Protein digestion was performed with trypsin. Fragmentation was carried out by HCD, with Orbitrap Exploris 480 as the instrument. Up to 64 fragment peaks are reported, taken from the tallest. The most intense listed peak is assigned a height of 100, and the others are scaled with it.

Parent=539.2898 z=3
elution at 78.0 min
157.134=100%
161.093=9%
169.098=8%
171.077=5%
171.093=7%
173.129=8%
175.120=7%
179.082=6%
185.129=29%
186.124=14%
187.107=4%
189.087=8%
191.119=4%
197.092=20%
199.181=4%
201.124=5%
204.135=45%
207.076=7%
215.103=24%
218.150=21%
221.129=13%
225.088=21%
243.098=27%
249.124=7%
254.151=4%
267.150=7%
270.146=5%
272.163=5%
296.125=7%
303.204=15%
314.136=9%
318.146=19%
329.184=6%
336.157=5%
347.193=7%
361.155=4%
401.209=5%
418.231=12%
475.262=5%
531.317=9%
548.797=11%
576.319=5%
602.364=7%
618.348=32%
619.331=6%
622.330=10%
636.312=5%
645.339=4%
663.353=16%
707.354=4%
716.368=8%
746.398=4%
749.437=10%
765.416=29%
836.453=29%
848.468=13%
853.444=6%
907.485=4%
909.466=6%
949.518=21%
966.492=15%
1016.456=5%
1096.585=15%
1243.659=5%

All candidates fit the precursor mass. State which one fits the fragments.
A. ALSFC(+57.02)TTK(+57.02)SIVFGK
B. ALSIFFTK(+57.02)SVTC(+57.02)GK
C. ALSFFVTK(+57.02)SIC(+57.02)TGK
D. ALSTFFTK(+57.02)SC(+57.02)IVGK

D.

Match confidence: 0.90
Fragment assignments:
| m/z | ion |
|---|---|
| 204.135 | y2 |
| 303.204 | y3 |
| 576.319 | y5 |
| 663.353 | y6 |
| 848.468 | y7 |
| 949.518 | y8 |
| 475.262 | y8 2+ |
| 1096.585 | y9 |
| 548.797 | y9 2+ |
| 1243.659 | y10 |
| 622.330 | y10 2+ |
| 716.368 | y12 2+ |
| 185.129 | b2 |
| 272.163 | b3 |
| 186.124 | y2-H2O |
| 187.107 | y2-NH3 |
| 645.339 | y6-H2O |
| 254.151 | b3-H2O |
| 157.134 | a2 |
| 318.146 | STF-H2O internal |
| 336.157 | STF internal |
| 361.155 | SC(+57.02)I internal |